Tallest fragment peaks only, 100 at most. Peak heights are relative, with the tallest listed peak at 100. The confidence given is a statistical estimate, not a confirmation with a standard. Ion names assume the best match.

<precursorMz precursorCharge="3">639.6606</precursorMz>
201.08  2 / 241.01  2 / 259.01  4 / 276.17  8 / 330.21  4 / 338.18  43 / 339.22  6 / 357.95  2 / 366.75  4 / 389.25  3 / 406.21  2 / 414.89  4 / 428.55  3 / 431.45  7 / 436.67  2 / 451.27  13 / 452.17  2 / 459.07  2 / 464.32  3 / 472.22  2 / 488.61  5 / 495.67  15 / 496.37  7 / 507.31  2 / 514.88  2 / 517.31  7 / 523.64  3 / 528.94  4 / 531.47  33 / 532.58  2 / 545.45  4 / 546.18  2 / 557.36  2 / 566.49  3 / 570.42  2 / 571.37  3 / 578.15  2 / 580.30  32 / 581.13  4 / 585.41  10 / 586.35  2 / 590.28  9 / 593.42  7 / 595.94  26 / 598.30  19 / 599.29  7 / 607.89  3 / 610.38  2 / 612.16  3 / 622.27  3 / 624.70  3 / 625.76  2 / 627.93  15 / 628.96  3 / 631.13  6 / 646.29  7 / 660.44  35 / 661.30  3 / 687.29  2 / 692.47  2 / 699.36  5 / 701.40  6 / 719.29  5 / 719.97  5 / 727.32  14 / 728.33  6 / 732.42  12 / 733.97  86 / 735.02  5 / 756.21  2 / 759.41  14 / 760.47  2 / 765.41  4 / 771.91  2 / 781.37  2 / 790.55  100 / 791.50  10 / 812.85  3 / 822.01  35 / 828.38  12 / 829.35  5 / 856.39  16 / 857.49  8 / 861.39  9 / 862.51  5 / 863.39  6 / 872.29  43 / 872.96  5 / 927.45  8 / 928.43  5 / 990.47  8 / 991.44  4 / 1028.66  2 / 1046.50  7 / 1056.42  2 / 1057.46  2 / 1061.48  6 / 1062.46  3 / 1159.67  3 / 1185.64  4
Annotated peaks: 338.18 -> y(2) | 451.27 -> y(3) | 598.30 -> y(4) | 727.32 -> y(5) | 856.39 -> y(6) | 927.45 -> y(7) | 464.32 -> y(7) 2+ | 1056.42 -> y(8) | 528.94 -> y(8) 2+ | 593.42 -> y(9) 2+ | 472.22 -> b(2) | 585.41 -> b(3) | 732.42 -> b(4) | 861.39 -> b(5) | 990.47 -> b(6) | 495.67 -> b(6) 2+ | 1061.48 -> b(7) | 531.47 -> b(7) 2+ | 595.94 -> b(8) 2+ | 660.44 -> b(9) 2+ | 733.97 -> b(10) 2+ | 790.55 -> b(11) 2+ | 872.29 -> b(12) 2+ | 580.30 -> y(4)-H2O | 330.21 -> a(1) | 557.36 -> a(3) | 452.17 -> y(3) isotope | 581.13 -> y(4)-H2O isotope | 586.35 -> b(3) isotope | 599.29 -> y(4) isotope | 728.33 -> y(5) isotope | 857.49 -> y(6) isotope | 862.51 -> b(5) isotope | 928.43 -> y(7) isotope | 991.44 -> b(6) isotope | 1062.46 -> b(7) isotope
Putative peptide: (tmt)-QNLFQ(deam)EAEEFLYR (99%)
Modifications: a TMT 6/10/11-plex tag on the N-terminus and deamidation on Q5
Formula: C85[13C]4H130N19[15N]O27
Bonds covered: 11 of 12
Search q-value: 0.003
From protein: Proteasome activator complex subunit 2 (PSME2, Q9UL46)
Neutral mass: 1915.960 Da
Order taken from the database: Q1-N2

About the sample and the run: organism=Homo sapiens. Protein in TEABC, TCEP reduction, MMTS alkylation, trypsin digestion, TMT 6-plex labelling and pooling; SCX fractionation then nano reversed-phase C18 LC-MS/MS on an Orbitrap Fusion Lumos. Cleavage enzyme: trypsin. Mass spectrometer Orbitrap Fusion Lumos, fragmentation CID. Fragment masses are of low resolution, good to about 0.5 m/z.